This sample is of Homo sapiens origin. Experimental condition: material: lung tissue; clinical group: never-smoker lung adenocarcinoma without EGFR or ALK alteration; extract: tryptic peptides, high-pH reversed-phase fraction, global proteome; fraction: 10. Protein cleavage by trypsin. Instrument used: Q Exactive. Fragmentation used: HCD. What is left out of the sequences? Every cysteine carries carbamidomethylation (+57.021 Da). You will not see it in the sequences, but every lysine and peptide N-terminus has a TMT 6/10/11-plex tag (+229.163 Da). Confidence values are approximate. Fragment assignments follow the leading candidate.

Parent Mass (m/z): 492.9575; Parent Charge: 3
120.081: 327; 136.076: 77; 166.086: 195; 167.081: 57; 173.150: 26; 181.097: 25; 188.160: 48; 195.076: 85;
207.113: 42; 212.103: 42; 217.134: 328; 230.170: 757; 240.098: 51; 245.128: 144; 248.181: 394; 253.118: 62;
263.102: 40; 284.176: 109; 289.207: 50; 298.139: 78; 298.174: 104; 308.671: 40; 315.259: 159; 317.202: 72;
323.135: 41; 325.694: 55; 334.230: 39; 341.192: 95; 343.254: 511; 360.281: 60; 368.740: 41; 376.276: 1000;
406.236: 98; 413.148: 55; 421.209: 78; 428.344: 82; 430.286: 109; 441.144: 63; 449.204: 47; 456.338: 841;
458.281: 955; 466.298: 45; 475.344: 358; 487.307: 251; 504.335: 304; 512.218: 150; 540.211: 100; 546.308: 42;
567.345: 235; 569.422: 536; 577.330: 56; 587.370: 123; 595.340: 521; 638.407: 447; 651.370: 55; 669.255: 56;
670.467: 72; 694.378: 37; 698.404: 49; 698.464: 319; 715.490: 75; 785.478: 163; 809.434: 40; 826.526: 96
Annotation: y1 376.276; y2 475.344; y3 638.407; y4 785.478; b1 343.254; b2 458.281; b3 595.340; b3^2 298.174; b3-H2O 577.330; a1 315.259; a2 430.286; a3 567.345; int. PF-CO 217.134; int. PF 245.128; imm. F 120.081; imm. Y 136.076; cleaved tag 230.170
Match: LDHPFYVK (confidence 0.99)
Mods: only the fixed ones
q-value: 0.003
Measured neutral mass: 1475.851 Da
Order not shown by the fragments: none